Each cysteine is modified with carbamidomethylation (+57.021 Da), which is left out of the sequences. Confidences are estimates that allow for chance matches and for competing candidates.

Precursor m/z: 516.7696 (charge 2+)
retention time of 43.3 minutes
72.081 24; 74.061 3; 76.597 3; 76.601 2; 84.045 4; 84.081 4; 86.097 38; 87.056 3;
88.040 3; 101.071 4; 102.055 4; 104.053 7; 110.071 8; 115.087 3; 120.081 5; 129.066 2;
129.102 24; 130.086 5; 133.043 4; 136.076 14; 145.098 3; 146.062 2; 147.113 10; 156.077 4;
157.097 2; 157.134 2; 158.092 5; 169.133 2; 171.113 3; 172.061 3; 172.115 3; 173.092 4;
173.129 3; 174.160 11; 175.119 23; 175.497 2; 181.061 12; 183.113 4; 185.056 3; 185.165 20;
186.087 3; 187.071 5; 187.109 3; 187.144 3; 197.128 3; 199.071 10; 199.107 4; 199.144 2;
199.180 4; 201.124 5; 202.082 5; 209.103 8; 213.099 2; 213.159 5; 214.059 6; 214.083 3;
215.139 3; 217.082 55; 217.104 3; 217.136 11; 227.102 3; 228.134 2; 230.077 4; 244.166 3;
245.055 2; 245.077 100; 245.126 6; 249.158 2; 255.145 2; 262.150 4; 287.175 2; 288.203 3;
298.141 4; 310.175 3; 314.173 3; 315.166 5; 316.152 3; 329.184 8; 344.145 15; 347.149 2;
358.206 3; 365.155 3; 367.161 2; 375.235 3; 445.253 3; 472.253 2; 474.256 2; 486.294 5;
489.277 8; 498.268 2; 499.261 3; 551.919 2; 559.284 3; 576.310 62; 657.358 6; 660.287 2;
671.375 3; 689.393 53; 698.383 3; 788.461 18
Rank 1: DEVISNLSR
Assignment confidence: very high
Other possibilities: none
PTMs: none; Theoretical neutral mass: 1031.5247 Da; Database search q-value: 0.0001; Organism: Mus musculus
Fragment matches: 72.081 is immonium V | 84.045 is immonium E-H2O | 86.097 is immonium L/I | 87.056 is immonium N | 88.040 is a1 | 102.055 is immonium E | 158.092 is y1-NH3 | 173.129 is internal IS-CO | 175.119 is y1 | 183.113 is internal IS-H2O | 185.165 is internal VI-CO | 201.124 is internal IS | 202.082 is internal SN | 213.159 is internal VI | 217.082 is a2 | 228.134 is internal NL | 245.077 is b2 | 245.126 is y2-NH3 | 262.150 is y2 | 315.166 is internal ISN | 316.152 is a3 | 344.145 is b3 | 358.206 is y3-NH3 | 375.235 is y3 | 472.253 is y4-NH3 | 489.277 is y4 | 559.284 is y5-NH3 | 576.310 is y5 | 689.393 is y6 | 788.461 is y7

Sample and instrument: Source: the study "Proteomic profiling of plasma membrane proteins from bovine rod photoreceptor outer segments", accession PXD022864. Organisms in this study: Bos taurus and Mus musculus. Sample conditions: material: retina serial section; section number: 3. The proteins had been digested by trypsin. Instrument used: Q Exactive HF. Fragmentation used: HCD.